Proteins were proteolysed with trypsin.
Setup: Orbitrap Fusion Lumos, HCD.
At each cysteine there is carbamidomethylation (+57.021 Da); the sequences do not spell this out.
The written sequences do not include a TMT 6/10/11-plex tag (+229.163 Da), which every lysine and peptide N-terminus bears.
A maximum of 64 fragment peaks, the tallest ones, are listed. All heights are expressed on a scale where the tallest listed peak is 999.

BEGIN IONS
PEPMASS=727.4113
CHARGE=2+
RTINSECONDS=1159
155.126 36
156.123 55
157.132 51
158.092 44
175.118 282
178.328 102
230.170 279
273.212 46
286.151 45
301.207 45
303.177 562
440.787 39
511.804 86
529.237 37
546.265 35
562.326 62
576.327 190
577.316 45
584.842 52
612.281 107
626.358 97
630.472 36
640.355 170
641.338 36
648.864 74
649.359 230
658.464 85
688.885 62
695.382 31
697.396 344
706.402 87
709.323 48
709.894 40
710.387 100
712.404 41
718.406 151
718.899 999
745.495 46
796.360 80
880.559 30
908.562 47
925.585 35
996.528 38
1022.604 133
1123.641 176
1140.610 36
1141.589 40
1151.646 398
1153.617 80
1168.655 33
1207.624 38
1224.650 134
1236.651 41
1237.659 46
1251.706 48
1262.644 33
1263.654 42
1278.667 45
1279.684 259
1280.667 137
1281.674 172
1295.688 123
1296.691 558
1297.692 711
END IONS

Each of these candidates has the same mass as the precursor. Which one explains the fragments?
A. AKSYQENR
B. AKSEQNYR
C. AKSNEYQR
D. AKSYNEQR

Candidate D. The counts of b and y ions that match are 12 for A, 10 for B, 13 for C and 16 for D.

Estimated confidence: almost certain
Peak annotations: 158.092 (y1-NH3) | 175.118 (y1) | 230.170 (intact tag) | 273.212 (a1) | 286.151 (y2-NH3) | 301.207 (b1) | 303.177 (y2) | 511.804 (b5++) | 529.237 (y4-NH3) | 546.265 (y4) | 576.327 (b6++) | 577.316 (y7++) | 630.472 (a2) | 640.355 (b7++) | 658.464 (b2) | 709.323 (y5) | 718.406 (parent-H2O++) | 718.899 (parent-NH3++) | 745.495 (b3) | 796.360 (y6) | 908.562 (b4) | 1022.604 (b5) | 1151.646 (b6) | 1153.617 (y7)